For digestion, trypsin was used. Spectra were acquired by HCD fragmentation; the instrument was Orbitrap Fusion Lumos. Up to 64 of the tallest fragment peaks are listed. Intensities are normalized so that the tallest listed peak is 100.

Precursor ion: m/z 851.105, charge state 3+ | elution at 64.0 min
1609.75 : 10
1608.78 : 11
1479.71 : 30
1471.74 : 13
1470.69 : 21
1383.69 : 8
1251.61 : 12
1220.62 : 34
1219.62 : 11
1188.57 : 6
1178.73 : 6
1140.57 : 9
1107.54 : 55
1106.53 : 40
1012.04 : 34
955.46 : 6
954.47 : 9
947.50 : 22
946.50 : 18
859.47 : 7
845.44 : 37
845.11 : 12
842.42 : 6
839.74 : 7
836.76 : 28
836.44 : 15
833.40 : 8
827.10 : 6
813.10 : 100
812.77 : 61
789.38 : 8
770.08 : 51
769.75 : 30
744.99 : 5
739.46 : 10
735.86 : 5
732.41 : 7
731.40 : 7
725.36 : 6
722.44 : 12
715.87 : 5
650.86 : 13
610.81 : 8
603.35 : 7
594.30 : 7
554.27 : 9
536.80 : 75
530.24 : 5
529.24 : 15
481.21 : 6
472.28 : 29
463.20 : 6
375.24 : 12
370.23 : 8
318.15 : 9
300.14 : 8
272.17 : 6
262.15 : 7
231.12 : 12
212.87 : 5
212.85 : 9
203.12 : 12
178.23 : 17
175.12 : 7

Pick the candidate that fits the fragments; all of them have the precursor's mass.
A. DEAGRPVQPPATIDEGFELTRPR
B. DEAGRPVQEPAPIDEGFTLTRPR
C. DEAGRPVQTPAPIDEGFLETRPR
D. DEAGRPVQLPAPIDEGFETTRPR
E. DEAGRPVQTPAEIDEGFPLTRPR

The answer is E, DEAGRPVQTPAEIDEGFPLTRPR. Matches among the b and y ions: 8 for A, 7 for B, 8 for C, 6 for D and 18 for E.

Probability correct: 99%
Ion assignments: y1 at 175.12, y2 at 272.17, y6++ at 370.23, y8++ at 472.28, b5 at 529.24, y9++ at 536.80, y10++ at 594.30, y11++ at 650.86, y6-NH3 at 722.44, b7 at 725.36, y6 at 739.46, y21+++ at 769.75, y21+++ iso1 at 770.08, y22+++ at 812.77, y22+++ iso1 at 813.10, b16++ at 833.40, prec-H2O+++ at 845.11, prec-NH3+++ at 845.44, b9 at 954.47, b18++ at 955.46, y18++ at 1012.04, b21++ at 1140.57, b12 at 1251.61, b14 at 1479.71, b15 at 1608.78